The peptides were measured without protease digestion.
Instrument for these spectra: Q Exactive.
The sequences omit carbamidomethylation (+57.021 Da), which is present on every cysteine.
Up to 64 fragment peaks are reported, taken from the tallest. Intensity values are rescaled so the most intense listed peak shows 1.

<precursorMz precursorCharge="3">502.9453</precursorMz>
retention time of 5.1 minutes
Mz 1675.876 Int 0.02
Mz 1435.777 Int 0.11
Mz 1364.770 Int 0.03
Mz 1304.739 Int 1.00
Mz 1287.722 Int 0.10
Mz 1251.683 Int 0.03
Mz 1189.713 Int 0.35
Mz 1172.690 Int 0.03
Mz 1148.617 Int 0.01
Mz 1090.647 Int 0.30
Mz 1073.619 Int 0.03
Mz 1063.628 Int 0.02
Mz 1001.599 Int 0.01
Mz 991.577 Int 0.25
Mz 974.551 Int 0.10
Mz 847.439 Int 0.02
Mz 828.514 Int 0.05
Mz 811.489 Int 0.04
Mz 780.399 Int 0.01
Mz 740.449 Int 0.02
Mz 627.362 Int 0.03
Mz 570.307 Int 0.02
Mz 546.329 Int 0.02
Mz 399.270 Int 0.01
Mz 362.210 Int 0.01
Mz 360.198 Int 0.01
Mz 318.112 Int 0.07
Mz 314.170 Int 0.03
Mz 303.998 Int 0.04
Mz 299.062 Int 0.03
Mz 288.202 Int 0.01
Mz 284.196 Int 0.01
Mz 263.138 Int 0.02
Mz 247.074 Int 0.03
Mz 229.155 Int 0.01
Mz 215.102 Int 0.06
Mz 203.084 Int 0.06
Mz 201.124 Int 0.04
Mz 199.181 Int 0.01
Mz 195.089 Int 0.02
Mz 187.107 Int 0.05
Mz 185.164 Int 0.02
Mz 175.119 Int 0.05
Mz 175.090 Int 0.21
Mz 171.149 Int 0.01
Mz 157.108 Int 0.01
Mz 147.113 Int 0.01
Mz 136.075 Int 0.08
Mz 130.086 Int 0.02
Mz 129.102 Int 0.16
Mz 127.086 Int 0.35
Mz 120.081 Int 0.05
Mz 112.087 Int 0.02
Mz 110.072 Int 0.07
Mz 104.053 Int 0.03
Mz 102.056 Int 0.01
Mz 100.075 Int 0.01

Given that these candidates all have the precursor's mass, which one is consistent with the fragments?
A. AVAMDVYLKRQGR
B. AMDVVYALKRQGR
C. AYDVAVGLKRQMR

Answer: B (AMDVVYALKRQGR). In terms of matched b and y ions, the counts are 3 for A, 10 for B and 3 for C.

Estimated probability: 99%
Interpreted peaks: 1304.74 (y11) | 1189.71 (y10) | 1090.65 (y9) | 991.58 (y8) | 175.09 (a2) | 1435.78 (y12) | 1287.72 (y11-NH3) | 974.55 (y8-NH3) | 136.08 (imm Y) | 318.11 (b3) | 203.08 (b2) | 215.10 (int. DV) | 175.12 (y1) | 187.11 (int. DV-CO) | 828.51 (y7) | 811.49 (y7-NH3) | 104.05 (imm M) | 247.07 (int. MD) | 1073.62 (y9-NH3) | 314.17 (int. DVV) | 1172.69 (y10-NH3) | 627.36 (y5-NH3) | 112.09 (imm R-NH3) | 740.45 (y6-NH3) | 263.14 (int. VY) | 360.20 (y3) | 362.21 (int. VVY) | 157.11 (y1-H2O)